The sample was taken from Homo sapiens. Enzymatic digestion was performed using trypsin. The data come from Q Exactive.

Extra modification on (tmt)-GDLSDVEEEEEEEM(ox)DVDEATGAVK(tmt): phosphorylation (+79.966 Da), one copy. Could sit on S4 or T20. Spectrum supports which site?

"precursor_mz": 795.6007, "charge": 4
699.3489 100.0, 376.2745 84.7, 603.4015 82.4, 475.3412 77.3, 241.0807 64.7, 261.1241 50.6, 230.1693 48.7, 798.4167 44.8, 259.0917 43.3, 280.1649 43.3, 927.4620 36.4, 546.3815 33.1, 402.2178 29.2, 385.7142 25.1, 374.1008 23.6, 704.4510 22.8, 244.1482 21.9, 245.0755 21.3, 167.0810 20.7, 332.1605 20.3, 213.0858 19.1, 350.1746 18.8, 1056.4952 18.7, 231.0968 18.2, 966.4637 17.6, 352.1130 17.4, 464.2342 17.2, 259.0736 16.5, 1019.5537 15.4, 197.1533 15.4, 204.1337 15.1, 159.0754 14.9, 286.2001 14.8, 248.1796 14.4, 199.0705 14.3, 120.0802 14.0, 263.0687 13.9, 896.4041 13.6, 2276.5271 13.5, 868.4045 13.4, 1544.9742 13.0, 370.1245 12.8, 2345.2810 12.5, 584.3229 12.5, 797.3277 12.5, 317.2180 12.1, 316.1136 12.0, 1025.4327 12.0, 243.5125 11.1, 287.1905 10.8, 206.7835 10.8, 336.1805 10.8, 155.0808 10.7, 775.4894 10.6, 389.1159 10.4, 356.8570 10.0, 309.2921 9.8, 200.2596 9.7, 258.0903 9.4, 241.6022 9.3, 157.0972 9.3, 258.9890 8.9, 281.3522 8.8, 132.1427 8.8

Localization to S4 is in line with y(5) at 704.4510, b(6) at 896.4041 and y(8) at 1019.5537; localization to T20 is not. The modification sits at S4, so the peptide is (tmt)-GDLS(ph)DVEEEEEEEM(ox)DVDEATGAVK(tmt).

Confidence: 99%
Matched peaks: int TG at 159.0754 | whole tag at 230.1693 | int EE-CO at 231.0968 | int EE-H2O at 241.0807 | int DE at 245.0755 | int EE at 259.0917 | int M(ox)D at 263.0687 | b(1) at 287.1905 | int DEA at 316.1136 | y(1) at 376.2745 | b(2) at 402.2178 | y(2) at 475.3412 | y(3) at 546.3815 | b(4)-H3PO4 at 584.3229 | y(4) at 603.4015 | b(5)-H3PO4 at 699.3489 | y(5) at 704.4510 | y(6) at 775.4894 | b(5) at 797.3277 | b(6)-H3PO4 at 798.4167 | a(6) at 868.4045 | b(6) at 896.4041 | b(7)-H3PO4 at 927.4620 | y(8) at 1019.5537 | b(7) at 1025.4327 | b(8)-H3PO4 at 1056.4952